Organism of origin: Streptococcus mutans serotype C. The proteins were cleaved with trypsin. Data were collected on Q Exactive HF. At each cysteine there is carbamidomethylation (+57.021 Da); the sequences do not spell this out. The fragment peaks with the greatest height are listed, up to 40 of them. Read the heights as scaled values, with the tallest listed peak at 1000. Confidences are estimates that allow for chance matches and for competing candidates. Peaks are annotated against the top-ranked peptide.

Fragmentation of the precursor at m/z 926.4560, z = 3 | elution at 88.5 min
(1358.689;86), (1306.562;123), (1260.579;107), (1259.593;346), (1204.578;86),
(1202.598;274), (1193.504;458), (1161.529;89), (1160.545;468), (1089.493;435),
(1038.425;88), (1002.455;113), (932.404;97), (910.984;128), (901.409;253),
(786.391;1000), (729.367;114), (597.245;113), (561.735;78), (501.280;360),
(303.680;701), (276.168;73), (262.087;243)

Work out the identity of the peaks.
b2 = 262.087, y2 = 276.168, y4 = 501.280, y6 = 729.367, y7 = 786.391, y8 = 901.409, b9-H2O = 932.404, y9 = 1002.455, y10 = 1089.493, y11 = 1160.545, b12 = 1193.504, y12 = 1259.593, b13 = 1306.562, y13 = 1358.689

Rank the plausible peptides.
NM[+15.9949]ITGAAQM[+15.9949]DGAILVVASTDGPMPQTR 90%

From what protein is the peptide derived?
Elongation factor Tu (tuf, P72483), residues 94 to 120.

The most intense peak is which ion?
You are looking at y7 at m/z 786.391, which corresponds to the last 7 residues (GPMPQTR), charge 1+.

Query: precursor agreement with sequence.
The expected m/z is 926.4471, making the error +9.6 ppm.

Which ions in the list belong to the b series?
b2, b12 and b13.